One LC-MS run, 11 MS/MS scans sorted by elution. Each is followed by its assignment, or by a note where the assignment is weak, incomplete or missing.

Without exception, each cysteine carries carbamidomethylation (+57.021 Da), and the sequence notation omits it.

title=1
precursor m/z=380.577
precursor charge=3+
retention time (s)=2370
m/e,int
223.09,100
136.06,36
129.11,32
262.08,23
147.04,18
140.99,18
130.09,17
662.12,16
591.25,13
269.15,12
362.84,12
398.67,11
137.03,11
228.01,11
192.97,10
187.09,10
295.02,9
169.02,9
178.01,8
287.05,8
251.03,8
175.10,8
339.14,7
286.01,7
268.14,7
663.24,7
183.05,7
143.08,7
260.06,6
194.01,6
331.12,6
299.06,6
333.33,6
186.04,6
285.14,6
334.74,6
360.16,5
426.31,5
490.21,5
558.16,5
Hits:
* KDKPLGAVALK	0.80
Precursor neutral mass: 1138.709 Da
Fragment annotation: 147.04: y1 | 260.06: y2 | 331.12: y3 | 129.11: y1-H2O

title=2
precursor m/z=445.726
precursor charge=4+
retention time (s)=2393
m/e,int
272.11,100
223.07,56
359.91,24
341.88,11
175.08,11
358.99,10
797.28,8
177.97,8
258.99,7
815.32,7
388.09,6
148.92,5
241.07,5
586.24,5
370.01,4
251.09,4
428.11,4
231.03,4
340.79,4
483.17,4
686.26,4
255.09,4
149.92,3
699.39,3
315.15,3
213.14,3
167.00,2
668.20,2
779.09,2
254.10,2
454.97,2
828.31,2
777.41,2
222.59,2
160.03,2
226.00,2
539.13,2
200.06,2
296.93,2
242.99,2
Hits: unknown
Precursor neutral mass: 1778.875 Da

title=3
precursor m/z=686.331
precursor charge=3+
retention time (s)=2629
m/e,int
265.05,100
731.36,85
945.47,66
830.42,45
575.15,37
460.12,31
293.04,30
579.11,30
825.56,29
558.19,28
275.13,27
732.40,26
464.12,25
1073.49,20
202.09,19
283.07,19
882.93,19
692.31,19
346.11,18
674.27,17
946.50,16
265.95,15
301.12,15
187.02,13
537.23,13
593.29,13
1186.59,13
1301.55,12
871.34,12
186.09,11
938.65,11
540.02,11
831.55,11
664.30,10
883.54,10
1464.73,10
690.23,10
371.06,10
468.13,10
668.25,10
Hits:
* YEN[Deamidated]GKYDIKDVGVDNAGAK	0.85
Bond coverage: 14 of 18
Precursor neutral mass: 2055.971 Da
Fragment annotation: 275.13: y3 | 346.11: y4 | 460.12: y5 | 575.15: y6 | 674.27: y7 | 731.36: y8 | 830.42: y9 | 945.47: y10 | 1073.49: y11 | 537.23: y11(2+) | 1186.59: y12 | 1301.55: y13 | 1464.73: y14 | 825.56: y16(2+) | 293.04: b2 | 593.29: b5 | 871.34: b7 | 664.30: b11(2+) | 692.31: b12(2+) | 558.19: y6-NH3 | 464.12: y10-H2O(2+) | 265.05: a2 | 882.93: y17(2+) or b16-H2O(2+) | 732.40: y8 iso1 | 831.55: y9 iso1 | 946.50: y10 iso1

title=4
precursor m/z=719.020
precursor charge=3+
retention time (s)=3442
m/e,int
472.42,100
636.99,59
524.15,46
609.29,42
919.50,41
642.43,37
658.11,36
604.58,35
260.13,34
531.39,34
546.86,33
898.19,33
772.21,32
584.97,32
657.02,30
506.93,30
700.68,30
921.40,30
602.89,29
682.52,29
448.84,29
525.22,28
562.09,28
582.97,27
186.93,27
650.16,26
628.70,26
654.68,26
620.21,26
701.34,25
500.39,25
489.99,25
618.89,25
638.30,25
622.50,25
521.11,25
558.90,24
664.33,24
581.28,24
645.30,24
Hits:
* HSNANITGEQALFDGQPDLK	0.90
Bond coverage: 7 of 19
Precursor neutral mass: 2154.038 Da
Fragment annotation: 260.13: y2 | 472.42: y4 | 657.02: y6 | 772.21: y7 | 919.50: y8 | 524.15: b5 | 562.09: b11(2+) | 618.89: b12(2+) | 620.21: b6-NH3

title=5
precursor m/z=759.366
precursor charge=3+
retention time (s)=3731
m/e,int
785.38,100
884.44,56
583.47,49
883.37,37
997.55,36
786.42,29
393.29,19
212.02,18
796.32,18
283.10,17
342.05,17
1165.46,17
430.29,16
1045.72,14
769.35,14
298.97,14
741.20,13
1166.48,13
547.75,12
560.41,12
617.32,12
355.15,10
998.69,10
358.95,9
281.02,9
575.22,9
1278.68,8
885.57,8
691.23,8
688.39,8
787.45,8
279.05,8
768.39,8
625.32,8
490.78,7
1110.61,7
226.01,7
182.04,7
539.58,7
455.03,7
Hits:
* ILQPHSQIGAPM[Oxidation]ANPSYLCY	0.90
Bond coverage: 5 of 19
Precursor neutral mass: 2275.076 Da
Fragment annotation: 182.04: y1 | 342.05: y2 | 455.03: y3 | 355.15: b3 | 1045.72: b10

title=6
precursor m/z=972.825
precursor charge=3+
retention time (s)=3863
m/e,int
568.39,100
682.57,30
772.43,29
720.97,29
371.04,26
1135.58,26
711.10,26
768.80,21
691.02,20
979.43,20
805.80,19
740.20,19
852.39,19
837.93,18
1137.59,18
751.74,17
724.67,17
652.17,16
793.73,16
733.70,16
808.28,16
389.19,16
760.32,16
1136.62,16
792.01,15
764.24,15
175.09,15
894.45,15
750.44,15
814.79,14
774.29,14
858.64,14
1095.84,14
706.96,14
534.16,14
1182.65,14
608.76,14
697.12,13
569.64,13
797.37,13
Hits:
* EMQYMIAVM[Oxidation]QPVDIDPATVPKPNRR at M+1	0.70
* EMQYM[Oxidation]IAVMQPVDIDPATVPKPNRR at M+1	0.20
Precursor neutral mass: 2915.453 Da (M+1 peak)
Fragment annotation, assuming the first: 175.09: y1 | 1135.58: y10 | 568.39: y10(2+) | 682.57: y12(2+) | 740.20: y13(2+) | 837.93: y15(2+) | 1182.65: y21(2+) | 389.19: b3 | 750.44: y6-NH3 | 371.04: b3-H2O | 534.16: b4-H2O | 1136.62: y10 iso1

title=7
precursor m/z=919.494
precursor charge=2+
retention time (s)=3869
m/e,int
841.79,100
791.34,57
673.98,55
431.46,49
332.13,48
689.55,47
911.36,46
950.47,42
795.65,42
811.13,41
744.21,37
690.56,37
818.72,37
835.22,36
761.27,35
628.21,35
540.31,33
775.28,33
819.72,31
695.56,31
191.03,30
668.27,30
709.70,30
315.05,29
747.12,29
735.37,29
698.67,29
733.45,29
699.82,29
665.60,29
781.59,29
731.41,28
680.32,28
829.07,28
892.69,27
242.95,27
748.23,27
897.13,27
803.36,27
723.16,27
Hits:
* FAQSLNNLGVVYTVQGK	0.75
Precursor neutral mass: 1836.973 Da
Fragment annotation: 332.13: y3 | 950.47: y9 | 775.28: b7 | 315.05: y3-NH3 | 191.03: a2

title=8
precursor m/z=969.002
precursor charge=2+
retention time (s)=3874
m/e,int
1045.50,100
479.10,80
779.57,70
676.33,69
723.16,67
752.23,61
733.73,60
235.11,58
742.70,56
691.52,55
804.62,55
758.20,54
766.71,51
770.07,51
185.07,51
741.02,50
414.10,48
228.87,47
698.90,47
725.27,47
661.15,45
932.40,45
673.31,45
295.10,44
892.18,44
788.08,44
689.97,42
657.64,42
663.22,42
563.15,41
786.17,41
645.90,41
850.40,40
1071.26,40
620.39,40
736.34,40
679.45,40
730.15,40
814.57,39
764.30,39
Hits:
* ILQPHSQIGAPMANPSYL	0.50
Precursor neutral mass: 1935.989 Da
Fragment annotation: 295.10: y2 | 479.10: y4 | 892.18: y8 | 676.33: b6 | 1045.50: b10

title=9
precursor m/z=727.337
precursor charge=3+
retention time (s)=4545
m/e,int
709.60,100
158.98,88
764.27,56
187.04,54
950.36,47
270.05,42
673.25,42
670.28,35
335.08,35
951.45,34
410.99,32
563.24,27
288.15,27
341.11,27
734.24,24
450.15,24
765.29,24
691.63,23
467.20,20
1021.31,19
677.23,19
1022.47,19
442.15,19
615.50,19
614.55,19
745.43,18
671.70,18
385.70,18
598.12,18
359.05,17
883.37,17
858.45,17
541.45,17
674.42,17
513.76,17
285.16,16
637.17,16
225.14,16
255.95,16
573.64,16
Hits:
* GETAMTIN[Deamidated]GPWAWSNIDTSK	0.95
Bond coverage: 10 of 19
Precursor neutral mass: 2178.989 Da
Fragment annotation: 335.08: y3 | 450.15: y4 | 563.24: y5 | 677.23: y6 | 764.27: y7 | 950.36: y8 | 1021.31: y9 | 187.04: b2 | 288.15: b3 | 359.05: b4 | 270.05: b3-H2O | 341.11: b4-H2O | 158.98: Imm-W | 765.29: y7 iso1 | 951.45: y8 iso1

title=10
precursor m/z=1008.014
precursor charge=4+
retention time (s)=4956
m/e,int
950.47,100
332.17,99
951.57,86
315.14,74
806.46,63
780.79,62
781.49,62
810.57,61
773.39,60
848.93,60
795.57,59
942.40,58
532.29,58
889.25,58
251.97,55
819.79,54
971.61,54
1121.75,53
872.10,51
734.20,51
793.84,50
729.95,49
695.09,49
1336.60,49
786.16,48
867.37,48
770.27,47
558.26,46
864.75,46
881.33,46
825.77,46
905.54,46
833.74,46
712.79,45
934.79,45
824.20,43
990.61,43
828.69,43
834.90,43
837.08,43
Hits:
* DNLDKAVECYQMALSIKPNFAQSLNNLGVVYTVQGK at M+1	0.90
Bond coverage: 7 of 35
Precursor neutral mass: 4028.027 Da (M+1 peak)
Fragment annotation: 332.17: y3 | 532.29: y5 | 950.47: y9 | 810.57: y15(2+) | 1336.60: b11 | 734.20: b12(2+) | 990.61: b17(2+) | 867.37: b8-H2O | 315.14: a3

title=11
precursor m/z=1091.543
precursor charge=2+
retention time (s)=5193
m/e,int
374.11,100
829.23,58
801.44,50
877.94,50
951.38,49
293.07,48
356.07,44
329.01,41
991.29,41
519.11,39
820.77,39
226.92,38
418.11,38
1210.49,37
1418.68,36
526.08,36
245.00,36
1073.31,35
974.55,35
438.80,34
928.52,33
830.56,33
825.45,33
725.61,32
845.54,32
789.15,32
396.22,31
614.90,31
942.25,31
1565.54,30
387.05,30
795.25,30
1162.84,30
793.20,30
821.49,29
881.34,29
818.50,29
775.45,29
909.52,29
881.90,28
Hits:
* EDEYVQLSVDLASDVTALSK	0.90
Bond coverage: 4 of 19
Precursor neutral mass: 2181.071 Da
Fragment annotation: 418.11: y4 | 1418.68: y14 | 245.00: b2 | 374.11: b3 | 226.92: b2-H2O | 356.07: b3-H2O | 519.11: y5 or b4-H2O

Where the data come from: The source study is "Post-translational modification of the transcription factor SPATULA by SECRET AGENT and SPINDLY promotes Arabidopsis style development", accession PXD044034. The biological material was derived from Arabidopsis thaliana. GFP-Trap immunoprecipitation of SPT–sYFP from inflorescence buds, SDS-PAGE, in-gel trypsin digestion; nanoLC-MS/MS on C18 (HSS T3) with Orbitrap Eclipse/Fusion, positive mode, DDA with HCD MS2 in ion trap. Recorded for this sample: material: inflorescence. The proteins underwent trypsin digestion. Peptide fragmentation: HCD. Fragment tolerance: 0.5 m/z.